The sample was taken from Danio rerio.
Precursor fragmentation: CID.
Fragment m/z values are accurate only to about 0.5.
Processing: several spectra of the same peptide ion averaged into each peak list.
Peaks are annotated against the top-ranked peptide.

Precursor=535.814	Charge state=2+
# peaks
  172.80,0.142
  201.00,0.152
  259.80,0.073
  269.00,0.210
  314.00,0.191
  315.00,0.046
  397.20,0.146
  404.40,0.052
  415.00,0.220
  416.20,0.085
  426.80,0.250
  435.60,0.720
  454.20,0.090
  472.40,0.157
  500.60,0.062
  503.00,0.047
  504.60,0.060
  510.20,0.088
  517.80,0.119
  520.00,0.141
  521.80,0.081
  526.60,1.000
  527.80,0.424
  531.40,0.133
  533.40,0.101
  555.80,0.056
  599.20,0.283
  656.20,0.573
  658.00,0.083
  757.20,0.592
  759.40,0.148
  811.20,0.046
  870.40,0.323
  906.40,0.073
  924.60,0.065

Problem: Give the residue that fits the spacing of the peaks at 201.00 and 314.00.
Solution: Gap of 113.00 observed, consistent with residue mass 113.08 for leucine or isoleucine (L/I).

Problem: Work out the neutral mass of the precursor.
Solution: Neutral mass: 1069.613 Da; formula: (m/z − 1.00728) × 2.

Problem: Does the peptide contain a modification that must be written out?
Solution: No modification to report.

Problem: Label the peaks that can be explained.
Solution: 599.20 -> y5 | 656.20 -> y6 +G | 757.20 -> y7 +T | 870.40 -> y8 +L | 435.60 -> y8^2 | 201.00 -> b2 +SL | 314.00 -> b3 +L | 415.00 -> b4 +T | 811.20 -> b8 | 924.60 -> b9 +L | 426.80 -> y8-18^2 | 397.20 -> b4-18 | 454.20 -> b5-18 | 906.40 -> b9-18 | 172.80 -> a2 | 526.60 -> precursor-18^2

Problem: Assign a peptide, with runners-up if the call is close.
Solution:
1. SLLTGPNQLK	0.99

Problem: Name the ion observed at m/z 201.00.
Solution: m/z: 201.00 | Ion: b2 | Description: the first 2 residues (SL), charge 1+

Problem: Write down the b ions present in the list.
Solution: b2, b3, b4, b8 and b9.

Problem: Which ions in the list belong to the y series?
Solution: y5, y6, y7 and y8.